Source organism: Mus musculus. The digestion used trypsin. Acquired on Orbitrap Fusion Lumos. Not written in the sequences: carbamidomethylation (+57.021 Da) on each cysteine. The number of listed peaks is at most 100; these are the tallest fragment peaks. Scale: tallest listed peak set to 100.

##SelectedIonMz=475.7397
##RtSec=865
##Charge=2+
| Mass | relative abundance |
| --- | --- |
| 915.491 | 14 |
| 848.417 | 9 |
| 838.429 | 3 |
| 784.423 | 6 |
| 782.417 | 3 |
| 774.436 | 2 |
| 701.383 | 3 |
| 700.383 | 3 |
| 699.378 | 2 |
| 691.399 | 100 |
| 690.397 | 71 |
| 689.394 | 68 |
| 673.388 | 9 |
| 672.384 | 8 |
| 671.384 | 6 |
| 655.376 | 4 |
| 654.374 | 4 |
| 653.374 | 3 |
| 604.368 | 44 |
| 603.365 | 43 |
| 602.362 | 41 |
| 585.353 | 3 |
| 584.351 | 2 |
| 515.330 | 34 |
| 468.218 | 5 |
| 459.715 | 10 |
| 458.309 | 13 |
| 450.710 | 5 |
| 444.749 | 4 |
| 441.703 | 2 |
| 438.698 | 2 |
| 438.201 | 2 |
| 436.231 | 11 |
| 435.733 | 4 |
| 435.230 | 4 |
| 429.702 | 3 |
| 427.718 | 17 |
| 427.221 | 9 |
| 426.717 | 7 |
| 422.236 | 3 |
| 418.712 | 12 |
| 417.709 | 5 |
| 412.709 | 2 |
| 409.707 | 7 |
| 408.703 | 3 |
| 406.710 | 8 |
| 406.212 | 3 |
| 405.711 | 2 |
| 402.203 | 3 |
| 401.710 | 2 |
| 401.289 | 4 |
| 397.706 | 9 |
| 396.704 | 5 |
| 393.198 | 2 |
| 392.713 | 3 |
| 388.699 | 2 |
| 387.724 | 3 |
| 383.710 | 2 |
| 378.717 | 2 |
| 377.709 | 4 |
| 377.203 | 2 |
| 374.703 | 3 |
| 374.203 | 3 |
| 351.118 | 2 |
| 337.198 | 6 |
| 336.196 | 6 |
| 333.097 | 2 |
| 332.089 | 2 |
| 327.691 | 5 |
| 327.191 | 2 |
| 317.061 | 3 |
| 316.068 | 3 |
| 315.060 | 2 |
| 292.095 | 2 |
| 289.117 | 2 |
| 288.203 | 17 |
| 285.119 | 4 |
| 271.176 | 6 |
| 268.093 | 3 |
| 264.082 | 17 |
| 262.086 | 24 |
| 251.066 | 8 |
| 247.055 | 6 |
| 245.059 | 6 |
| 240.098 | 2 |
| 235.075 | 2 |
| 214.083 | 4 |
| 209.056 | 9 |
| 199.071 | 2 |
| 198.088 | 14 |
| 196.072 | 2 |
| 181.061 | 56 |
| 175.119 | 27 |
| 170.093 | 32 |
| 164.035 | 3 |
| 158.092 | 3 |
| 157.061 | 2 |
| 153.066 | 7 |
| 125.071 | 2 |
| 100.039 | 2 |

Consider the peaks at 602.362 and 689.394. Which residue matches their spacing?
Spacing 87.032 -> serine (S), residue mass 87.032.

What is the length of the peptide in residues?
9 residues.

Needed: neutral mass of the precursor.
949.465 Da; that is (m/z − 1.00728) times 2.

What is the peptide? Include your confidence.
1. NM[Oxidation]SSGGILR (confidence 0.99)

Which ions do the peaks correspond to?
y1-NH3 (158.092); y1 (175.119); b2-CH4SO (198.088); b2-NH3 (245.059); b2 (262.086); y2-NH3 (271.176); b3-CH4SO (285.119); y2 (288.203); int. SSGG (289.117); b3-NH3 (332.089); y7-H2O++ (336.196); y3 (401.289); y4 (458.309); y5 (515.330); y6-H2O (584.351); y6 (602.362); y7-H2O (671.384); y7 (689.394)